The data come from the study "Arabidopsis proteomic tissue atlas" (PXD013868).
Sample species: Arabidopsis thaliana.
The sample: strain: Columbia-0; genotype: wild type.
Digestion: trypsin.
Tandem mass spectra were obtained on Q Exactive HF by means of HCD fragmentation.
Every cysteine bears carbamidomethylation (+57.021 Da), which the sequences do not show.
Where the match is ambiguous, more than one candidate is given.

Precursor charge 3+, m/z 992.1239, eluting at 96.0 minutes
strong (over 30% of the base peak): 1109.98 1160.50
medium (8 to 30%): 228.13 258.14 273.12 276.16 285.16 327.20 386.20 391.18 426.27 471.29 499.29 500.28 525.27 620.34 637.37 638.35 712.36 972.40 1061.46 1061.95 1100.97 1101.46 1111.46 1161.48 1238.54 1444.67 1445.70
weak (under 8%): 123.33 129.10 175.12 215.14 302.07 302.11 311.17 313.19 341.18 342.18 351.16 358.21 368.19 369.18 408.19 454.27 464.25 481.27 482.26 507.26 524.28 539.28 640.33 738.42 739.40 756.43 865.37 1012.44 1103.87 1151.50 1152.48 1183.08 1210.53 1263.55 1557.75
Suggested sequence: LTNGLGVTPPMGWNSWNHFSCNIDEK [highly likely, 90%]
Modified residues: only the fixed ones
Backbone bonds with an ion: 11 of 25
Specificity: one end was not made by the enzyme
Labelled peaks: 129.10 [y1-H2O], 215.14 [b2], 228.13 [NI internal], 258.14 [y2-H2O], 273.12 [TNG internal], 276.16 [y2], 285.16 [NGL internal], 311.17 [b3-H2O], 327.20 [GLGV internal], 342.18 [NGLG internal], 358.21 [a4], 368.19 [b4-H2O], 369.18 [b4-NH3], 386.20 [b4], 391.18 [y3], 471.29 [a5], 481.27 [b5-H2O], 482.26 [b5-NH3], 499.29 [b5], 539.28 [b6-NH3], 637.37 [b7-H2O], 638.35 [b7-NH3], 738.42 [b8-H2O], 739.40 [b8-NH3], 756.43 [b8], 865.37 [y7], 1012.44 [y8], 1061.46 [y17^2], 1100.97 [y18-H2O^2], 1101.46 [y18-NH3^2], 1109.98 [y18^2], 1151.50 [y19-H2O^2], 1160.50 [y19^2], 1238.54 [y21^2], 1263.55 [y10]